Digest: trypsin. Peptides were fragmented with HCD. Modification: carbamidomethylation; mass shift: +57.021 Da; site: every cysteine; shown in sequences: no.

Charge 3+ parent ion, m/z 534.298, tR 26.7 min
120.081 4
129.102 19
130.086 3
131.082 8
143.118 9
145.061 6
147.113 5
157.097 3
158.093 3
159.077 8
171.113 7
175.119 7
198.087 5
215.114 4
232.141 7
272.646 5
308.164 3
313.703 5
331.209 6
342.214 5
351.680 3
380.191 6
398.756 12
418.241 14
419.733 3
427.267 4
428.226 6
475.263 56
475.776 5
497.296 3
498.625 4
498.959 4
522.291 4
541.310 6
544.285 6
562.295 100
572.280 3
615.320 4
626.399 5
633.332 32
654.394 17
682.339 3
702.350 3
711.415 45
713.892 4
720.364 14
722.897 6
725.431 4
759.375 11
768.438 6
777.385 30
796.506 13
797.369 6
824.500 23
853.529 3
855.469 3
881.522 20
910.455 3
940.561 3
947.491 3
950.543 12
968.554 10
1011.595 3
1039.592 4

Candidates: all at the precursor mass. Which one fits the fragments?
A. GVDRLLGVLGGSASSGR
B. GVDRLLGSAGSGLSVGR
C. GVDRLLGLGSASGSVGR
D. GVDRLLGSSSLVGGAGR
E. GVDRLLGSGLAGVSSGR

Selected: C, GVDRLLGLGSASGSVGR. The b and y ions that match come to 10 for A, 12 for B, 21 for C, 10 for D and 15 for E.

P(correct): 99%
Fragment annotation: y1 +R (175.119) | y2 +G (232.141) | y3 +V (331.209) | y4 +S (418.241) | y5 +G (475.263) | y6 +S (562.295) | y7 +A (633.332) | y8 +S (720.364) | y9 +G (777.385) | y11 +GL (947.491) | y15^2 (722.897) | b2 +GV (157.097) | b4 +DR (428.226) | b5 +L (541.310) | b6 +L (654.394) | b7 +G (711.415) | b8 +L (824.500) | b9 +G (881.522) | b10 +S (968.554) | b11 +A (1039.592) | b16^2 (713.892) | y1-NH3 (158.093) | y2-NH3 (215.114) | y6-H2O (544.285) | y6-H2O^2 (272.646) | y7-H2O (615.320) | y7-H2O^2 (308.164) | y8-H2O (702.350) | y8-H2O^2 (351.680) | y9-H2O (759.375) | y9-H2O^2 (380.191) | b10-H2O (950.543) | b10-H2O^2 (475.776) | a2 (129.102) | a6 (626.399) | a8 (796.506) | a9 (853.529) | a10 (940.561) | a11 (1011.595) | int(SA-CO) (131.082) | int(LG-CO) (143.118) | int(GS) (145.061) | int(SA) (159.077) | int(LG) (171.113)